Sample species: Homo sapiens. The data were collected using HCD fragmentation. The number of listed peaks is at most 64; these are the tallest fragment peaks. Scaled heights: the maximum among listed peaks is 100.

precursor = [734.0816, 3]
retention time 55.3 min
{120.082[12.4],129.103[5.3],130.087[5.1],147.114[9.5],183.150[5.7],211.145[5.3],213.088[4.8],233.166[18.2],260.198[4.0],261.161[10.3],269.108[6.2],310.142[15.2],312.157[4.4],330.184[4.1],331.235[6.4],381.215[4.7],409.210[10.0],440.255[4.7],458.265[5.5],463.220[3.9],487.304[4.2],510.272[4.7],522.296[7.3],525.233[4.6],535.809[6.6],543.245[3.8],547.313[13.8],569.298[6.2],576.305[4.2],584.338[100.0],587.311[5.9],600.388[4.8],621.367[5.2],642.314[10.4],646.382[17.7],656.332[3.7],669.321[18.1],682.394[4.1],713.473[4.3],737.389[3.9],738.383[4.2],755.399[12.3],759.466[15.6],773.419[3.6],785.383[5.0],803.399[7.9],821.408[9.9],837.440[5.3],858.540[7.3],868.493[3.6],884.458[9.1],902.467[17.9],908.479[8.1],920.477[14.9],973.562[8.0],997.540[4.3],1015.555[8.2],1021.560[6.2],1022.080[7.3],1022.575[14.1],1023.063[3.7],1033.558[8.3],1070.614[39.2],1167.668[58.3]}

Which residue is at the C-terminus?
Residue: lysine (K).

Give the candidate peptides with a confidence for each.
IFSVESTGVLPPDVLVSEAIK (confidence 0.99)

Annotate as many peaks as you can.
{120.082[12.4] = Imm-F,129.103[5.3] = y1-H2O,130.087[5.1] = y1-NH3,147.114[9.5] = y1,183.150[5.7] = int. LP-CO,211.145[5.3] = int. LP,213.088[4.8] = int. PD,233.166[18.2] = a2,260.198[4.0] = y2,261.161[10.3] = b2,269.108[6.2] = ?,310.142[15.2] = int. PPD,312.157[4.4] = int. PDV,330.184[4.1] = b3-H2O,331.235[6.4] = y3,381.215[4.7] = ?,409.210[10.0] = int. PPDV,440.255[4.7] = ?,458.265[5.5] = ?,463.220[3.9] = int. FSVE,487.304[4.2] = ?,510.272[4.7] = ?,522.296[7.3] = int. PPDVL,525.233[4.6] = ?,535.809[6.6] = y10++,543.245[3.8] = ?,547.313[13.8] = y5,569.298[6.2] = ?,576.305[4.2] = b5,584.338[100.0] = y11++,587.311[5.9] = ?,600.388[4.8] = ?,621.367[5.2] = int. PPDVLV,642.314[10.4] = ?,646.382[17.7] = y6,656.332[3.7] = ?,669.321[18.1] = ?,682.394[4.1] = ?,713.473[4.3] = ?,737.389[3.9] = ?,738.383[4.2] = ?,755.399[12.3] = ?,759.466[15.6] = y7,773.419[3.6] = ?,785.383[5.0] = ?,803.399[7.9] = b8-H2O,821.408[9.9] = b8,837.440[5.3] = ?,858.540[7.3] = y8,868.493[3.6] = ?,884.458[9.1] = ?,902.467[17.9] = b9-H2O,908.479[8.1] = ?,920.477[14.9] = b9,973.562[8.0] = y9,997.540[4.3] = ?,1015.555[8.2] = b10-H2O,1021.560[6.2] = ?,1022.080[7.3] = ?,1022.575[14.1] = ?,1023.063[3.7] = ?,1033.558[8.3] = b10,1070.614[39.2] = y10,1167.668[58.3] = y11}
Likely interfering peptide: HMTWIPLGNQADLFPEGTIRPVHDDILIAQLR (5+, m/z 734.19): b2 269.108, y4 487.304, y5 600.388, b5 669.321, y6 713.473